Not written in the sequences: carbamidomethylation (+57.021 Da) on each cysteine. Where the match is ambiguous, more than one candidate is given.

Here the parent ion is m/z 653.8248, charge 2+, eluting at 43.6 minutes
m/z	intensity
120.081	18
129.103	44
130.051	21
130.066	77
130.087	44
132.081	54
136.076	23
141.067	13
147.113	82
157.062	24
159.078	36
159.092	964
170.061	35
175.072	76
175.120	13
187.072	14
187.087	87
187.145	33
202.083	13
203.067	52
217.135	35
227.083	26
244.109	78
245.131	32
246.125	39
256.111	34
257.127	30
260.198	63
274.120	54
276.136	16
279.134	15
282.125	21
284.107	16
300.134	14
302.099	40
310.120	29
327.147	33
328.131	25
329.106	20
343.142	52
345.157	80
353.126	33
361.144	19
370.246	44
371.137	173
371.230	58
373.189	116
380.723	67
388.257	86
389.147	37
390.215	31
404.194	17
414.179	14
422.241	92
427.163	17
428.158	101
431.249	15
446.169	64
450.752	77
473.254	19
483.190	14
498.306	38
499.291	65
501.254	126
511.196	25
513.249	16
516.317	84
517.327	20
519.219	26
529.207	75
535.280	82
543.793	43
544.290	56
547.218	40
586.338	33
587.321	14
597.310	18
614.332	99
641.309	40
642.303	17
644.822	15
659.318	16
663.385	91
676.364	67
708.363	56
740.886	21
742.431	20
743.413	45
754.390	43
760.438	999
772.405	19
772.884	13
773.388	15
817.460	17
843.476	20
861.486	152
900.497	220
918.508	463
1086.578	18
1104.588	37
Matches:
#1 DSWGTPFQQLK (prob. 99%)
PTMs: none
Monoisotopic mass: 1305.6354 Da
Mass error: -0.2 ppm
Share of listed intensity explained: 78%
Protein: Dual specificity mitogen-activated protein kinase kinase 6 (MAP2K6, P52564)
Position in protein: 258-268
Taxon: Homo sapiens
Measured neutral mass: 1305.635 Da
Order not fixed by the main ion series: D1-S2
Identified fragments: 147.113 (y1), 260.198 (y2), 388.257 (y3), 516.317 (y4), 663.385 (y5), 760.438 (y6), 380.723 (y6++), 861.486 (y7), 431.249 (y7++), 918.508 (y8), 1104.588 (y9), 203.067 (b2), 389.147 (b3), 446.169 (b4), 547.218 (b5), 129.103 (y1-H2O), 130.087 (y1-NH3), 370.246 (y3-H2O), 371.230 (y3-NH3), 498.306 (y4-H2O), 499.291 (y4-NH3), 743.413 (y6-NH3), 843.476 (y7-H2O), 422.241 (y7-H2O++), 900.497 (y8-H2O), 450.752 (y8-H2O++), 1086.578 (y9-H2O), 543.793 (y9-H2O++), 544.290 (y9-NH3++), 371.137 (b3-H2O), 428.158 (b4-H2O), 529.207 (b5-H2O), 175.072 (a2), 519.219 (a5), 644.822 (parent-H2O++), 141.067 (int GT-H2O), 159.078 (int GT), 217.135 (int PF-CO), 244.109 (int WG), 245.131 (int PF), 246.125 (int SW-CO), 256.111 (int SW-H2O), 257.127 (int QQ), 274.120 (int SW), 276.136 (int FQ), 327.147 (int WGT-H2O), 345.157 (int WGT), 373.189 (int PFQ), 404.194 (int FQQ), 614.332 (int PFQQL), 120.081 (immonium F), 159.092 (immonium W)

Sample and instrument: The sample material stems from Homo sapiens. The experiment used HCD for fragmentation.